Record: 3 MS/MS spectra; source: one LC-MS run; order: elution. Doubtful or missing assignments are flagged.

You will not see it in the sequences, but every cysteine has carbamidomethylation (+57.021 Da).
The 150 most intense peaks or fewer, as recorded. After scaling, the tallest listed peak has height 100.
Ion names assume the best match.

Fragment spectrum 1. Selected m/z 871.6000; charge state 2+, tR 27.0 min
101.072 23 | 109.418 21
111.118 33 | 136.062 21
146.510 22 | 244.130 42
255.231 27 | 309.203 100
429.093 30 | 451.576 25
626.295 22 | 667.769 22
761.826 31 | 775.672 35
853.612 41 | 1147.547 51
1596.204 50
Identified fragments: none
Putative peptide: no reliable match

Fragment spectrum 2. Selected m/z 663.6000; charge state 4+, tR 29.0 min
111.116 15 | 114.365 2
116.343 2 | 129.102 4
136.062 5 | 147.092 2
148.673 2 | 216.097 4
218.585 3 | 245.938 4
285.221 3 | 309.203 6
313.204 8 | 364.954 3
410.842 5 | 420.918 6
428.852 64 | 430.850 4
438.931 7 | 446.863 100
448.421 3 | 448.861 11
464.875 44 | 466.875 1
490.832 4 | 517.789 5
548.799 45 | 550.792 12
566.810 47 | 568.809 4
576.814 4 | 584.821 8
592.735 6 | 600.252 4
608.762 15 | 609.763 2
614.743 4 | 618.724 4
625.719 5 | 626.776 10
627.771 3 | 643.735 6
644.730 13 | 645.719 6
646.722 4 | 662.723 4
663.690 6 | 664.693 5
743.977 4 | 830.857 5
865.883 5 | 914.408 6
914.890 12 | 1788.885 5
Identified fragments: none
Putative peptide: unidentified

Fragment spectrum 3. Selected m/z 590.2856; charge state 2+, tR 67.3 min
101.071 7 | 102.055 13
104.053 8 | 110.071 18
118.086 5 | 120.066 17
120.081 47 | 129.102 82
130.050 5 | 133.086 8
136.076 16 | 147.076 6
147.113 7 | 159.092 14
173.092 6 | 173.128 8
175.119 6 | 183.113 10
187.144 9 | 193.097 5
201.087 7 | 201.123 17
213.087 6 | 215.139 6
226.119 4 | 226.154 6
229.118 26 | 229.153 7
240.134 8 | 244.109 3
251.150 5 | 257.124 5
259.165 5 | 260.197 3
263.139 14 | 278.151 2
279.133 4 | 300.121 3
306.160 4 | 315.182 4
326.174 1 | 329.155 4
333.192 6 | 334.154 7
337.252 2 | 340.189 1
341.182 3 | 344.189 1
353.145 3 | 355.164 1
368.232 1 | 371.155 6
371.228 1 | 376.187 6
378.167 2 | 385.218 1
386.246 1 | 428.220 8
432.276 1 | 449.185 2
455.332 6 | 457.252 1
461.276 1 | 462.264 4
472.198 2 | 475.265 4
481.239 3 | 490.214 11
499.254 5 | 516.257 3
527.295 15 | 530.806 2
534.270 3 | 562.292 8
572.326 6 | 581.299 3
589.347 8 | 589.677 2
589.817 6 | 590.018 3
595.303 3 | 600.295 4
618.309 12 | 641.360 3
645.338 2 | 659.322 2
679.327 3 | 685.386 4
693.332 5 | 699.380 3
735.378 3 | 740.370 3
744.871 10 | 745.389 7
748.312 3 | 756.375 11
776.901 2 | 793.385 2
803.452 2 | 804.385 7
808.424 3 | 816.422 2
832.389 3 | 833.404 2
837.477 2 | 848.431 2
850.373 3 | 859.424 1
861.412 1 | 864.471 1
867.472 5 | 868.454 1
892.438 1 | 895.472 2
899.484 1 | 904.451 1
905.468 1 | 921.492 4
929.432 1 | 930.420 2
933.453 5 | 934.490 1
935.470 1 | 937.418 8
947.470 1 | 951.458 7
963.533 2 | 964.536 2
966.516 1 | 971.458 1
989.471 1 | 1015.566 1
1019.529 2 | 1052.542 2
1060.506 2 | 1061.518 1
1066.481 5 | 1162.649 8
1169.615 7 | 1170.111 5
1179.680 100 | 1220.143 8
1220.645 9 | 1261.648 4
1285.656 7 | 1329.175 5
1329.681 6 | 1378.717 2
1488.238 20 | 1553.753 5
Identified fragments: 120.081: Imm-F, 229.118: b2, 201.123: a2, 120.066: y1, 159.092: Imm-W, 102.055: y1-H2O, 618.309: y6, 490.214: y5, 951.458: y8, 804.385: y7, 371.155: int. PDSA, 376.187: b3, 173.092: y2-H2O, 1066.481: y9, 933.453: y8-H2O, 600.295: y6-H2O, 300.121: int. PDS, 341.182: int. KPD, 449.185: int. DFW, 1060.506: b9, 989.471: b8, 971.458: b8-H2O, 1061.518: b9 iso1
Putative peptide: IDFWKPDSAT
ID confidence: good, 95%
Backbone bonds with an ion: 7 of 9; Taxon: Mus musculus; Order not fixed by the main ion series: P6-S8

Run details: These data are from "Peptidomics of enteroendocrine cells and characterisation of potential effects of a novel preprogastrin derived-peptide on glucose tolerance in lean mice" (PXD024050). The sample material stems from Mus musculus. The peptides went into the measurement without being digested by a protease. Acquired on Q Exactive.